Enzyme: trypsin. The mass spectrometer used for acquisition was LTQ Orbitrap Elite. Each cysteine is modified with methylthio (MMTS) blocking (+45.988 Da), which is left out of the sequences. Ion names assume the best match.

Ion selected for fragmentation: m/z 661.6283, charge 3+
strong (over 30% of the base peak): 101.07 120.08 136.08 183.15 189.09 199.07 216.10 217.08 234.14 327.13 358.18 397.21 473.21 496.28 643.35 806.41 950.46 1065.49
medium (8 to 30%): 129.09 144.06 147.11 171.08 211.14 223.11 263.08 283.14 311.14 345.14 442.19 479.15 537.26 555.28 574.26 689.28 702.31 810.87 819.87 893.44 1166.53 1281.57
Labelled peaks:
147.11  y1 +K
234.14  y2 +S
397.21  y3 +Y
496.28  y4 +V
643.35  y5 +F
806.41  y6 +Y
893.44  y7 +S
950.46  y8 +G
1065.49  y9 +D
1166.53  y10 +T
1281.57  y11 +D
819.87  y14²⁺ +PIM(+15.99)
345.14  b3 +N(+0.98)TQ
442.19  b4 +P
555.28  b5 +I
702.31  b6 +M(+15.99)
810.87  y14-H2O²⁺
199.07  b2-H2O
327.13  b3-H2O
537.26  b5-H2O
189.09  a2
183.15  internal PI-CO
211.14  internal PI
311.14  internal YF
358.18  internal PIM(+15.99)
473.21  internal PIM(+15.99)D
574.26  internal PIM(+15.99)DT
689.28  internal PIM(+15.99)DTD
101.07  imm. Q
120.08  imm. F
136.08  imm. Y
First choice: N(+0.98)TQPIM(+15.99)DTDGSYFVYSK - 0.85; alternatively NTQ(+0.98)PIM(+15.99)DTDGSYFVYSK - 0.15
The peaks do not settle the modification site.
Modifications: deamidation on N1 and oxidation on M6; Share of listed intensity explained: 84%; Bond coverage: 14 of 16; Measured neutral mass: 1981.863 Da; Stretches of unproven order: N1-Q3